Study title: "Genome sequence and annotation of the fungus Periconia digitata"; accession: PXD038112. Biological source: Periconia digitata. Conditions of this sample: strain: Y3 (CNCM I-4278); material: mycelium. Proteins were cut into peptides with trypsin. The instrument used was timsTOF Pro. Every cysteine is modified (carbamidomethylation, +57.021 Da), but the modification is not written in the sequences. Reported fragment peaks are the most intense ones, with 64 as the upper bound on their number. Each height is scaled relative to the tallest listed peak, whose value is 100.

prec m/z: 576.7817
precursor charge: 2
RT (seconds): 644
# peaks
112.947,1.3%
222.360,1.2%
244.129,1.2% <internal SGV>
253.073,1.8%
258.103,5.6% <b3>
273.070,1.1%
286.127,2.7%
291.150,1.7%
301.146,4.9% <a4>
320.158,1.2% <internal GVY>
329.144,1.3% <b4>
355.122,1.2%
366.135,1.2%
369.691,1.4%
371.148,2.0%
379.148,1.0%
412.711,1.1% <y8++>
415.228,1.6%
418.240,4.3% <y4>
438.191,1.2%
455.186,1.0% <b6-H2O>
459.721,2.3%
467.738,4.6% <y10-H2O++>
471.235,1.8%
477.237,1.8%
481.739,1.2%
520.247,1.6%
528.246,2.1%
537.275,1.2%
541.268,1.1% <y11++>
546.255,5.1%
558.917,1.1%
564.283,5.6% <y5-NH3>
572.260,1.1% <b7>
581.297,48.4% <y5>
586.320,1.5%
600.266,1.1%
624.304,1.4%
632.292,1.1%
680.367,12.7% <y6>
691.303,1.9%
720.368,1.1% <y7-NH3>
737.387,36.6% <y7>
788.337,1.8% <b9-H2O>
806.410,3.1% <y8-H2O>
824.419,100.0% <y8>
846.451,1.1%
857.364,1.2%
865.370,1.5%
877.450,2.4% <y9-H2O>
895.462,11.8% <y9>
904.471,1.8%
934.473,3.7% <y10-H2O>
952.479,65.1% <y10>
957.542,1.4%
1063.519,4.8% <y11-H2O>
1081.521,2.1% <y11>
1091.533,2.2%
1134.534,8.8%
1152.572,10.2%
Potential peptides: {"AEGASGVYATAR": "very strong"}
PTMs: none; Molecular formula: C48H77N15O18; Calculated monoisotopic mass: 1151.5571 Da; Precursor error: -7.2 ppm; Share of listed intensity explained: 82%; Bond coverage: 8 of 11; Protein: Enoyl reductase (ER) domain-containing protein (PDIGIT_LOCUS8246, A0A9W4UG95); Position in protein: 170-181; Precursor neutral mass: 1151.549 Da; Residues whose order the peaks leave open: A9-R12